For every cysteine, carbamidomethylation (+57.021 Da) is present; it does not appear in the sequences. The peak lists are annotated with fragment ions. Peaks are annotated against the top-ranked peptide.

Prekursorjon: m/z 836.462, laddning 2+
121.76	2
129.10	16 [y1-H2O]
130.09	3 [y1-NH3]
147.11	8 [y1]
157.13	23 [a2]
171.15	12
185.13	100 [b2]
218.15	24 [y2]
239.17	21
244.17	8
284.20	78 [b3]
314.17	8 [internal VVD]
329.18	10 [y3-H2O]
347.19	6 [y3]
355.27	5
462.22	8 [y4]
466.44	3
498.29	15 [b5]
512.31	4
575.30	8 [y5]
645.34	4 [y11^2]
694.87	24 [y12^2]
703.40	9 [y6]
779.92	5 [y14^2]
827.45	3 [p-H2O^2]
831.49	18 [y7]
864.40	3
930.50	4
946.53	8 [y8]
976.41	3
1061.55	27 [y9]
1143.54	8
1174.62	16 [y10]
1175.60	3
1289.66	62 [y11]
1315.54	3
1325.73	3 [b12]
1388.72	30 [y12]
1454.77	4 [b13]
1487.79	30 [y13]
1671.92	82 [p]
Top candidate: IAVVDIDDKKLDEAK
Confidence in the match: very strong, 99%
Modifications: none; Formula: C73H126N18O26; Theoretical neutral mass: 1670.9091 Da; Bonds covered: 14 of 14; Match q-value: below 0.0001; Protein's organism: Nitrososphaera viennensis; Observed mass: 1670.909 Da; Residues the ladder does not order: none

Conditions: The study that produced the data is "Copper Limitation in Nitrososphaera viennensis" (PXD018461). The specimen is from Nitrososphaera viennensis EN76. Sample conditions: strain: EN76; material: cells; treatment: copper limitation (TETA chelator); time: 13 days; extract: TRIzol protein extract. The protein sample was treated with trypsin for digestion. Instrument of acquisition: Q Exactive Plus. Fragment m/z values are singly charged equivalents where a charge could be assigned, and as recorded otherwise.